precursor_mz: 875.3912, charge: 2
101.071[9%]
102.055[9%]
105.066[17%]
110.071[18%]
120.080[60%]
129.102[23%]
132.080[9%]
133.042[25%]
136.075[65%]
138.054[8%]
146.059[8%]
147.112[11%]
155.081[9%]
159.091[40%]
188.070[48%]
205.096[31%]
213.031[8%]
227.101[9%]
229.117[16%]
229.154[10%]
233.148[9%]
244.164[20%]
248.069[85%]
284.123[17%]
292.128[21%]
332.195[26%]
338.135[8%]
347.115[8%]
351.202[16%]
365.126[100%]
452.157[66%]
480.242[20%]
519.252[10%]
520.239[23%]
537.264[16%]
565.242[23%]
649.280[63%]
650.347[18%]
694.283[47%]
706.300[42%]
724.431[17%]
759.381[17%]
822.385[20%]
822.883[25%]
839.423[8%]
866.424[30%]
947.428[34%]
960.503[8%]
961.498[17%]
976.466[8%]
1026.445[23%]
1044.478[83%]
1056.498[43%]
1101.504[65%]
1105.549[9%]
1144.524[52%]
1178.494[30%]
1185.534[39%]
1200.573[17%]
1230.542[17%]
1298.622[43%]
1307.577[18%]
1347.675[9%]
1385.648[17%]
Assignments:
  205.096 y1
  365.126 y2
  452.157 y3
  565.242 y4
  694.283 y5
  947.428 y8
  1044.478 y9
  1101.504 y10
  1230.542 y11
  229.117 b2
  520.239 b4
  649.280 b5
  706.300 b6
  1056.498 b10
  1185.534 b11
  1298.622 b12
  1385.648 b13
  347.115 y2-H2O
  155.081 int GP
  248.069 int SC[Carbamidomethyl]
  284.123 int EGP
  292.128 int YQ
  351.202 int PPGV
  480.242 int PPGVE
  101.071 immonium Q
  102.055 immonium E
  133.042 immonium C(cam)
  136.075 immonium Y
  159.091 immonium W
Suggested sequence: LDYQEGPPGVEISC[Carbamidomethyl]W
Match confidence: almost certain
PTMs: carbamidomethylation on C14
Formula: C78H112N18O26S
Calculated monoisotopic mass: 1748.7716 Da
Intensity explained: 63%
Protein match: Inter-alpha-trypsin inhibitor heavy chain H4 (ITIH4, Q14624)
Organism: Homo sapiens
Observed mass: 1748.768 Da

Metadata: Source organism: Homo sapiens. Sample conditions: material: urine. Precursors were fragmented using HCD.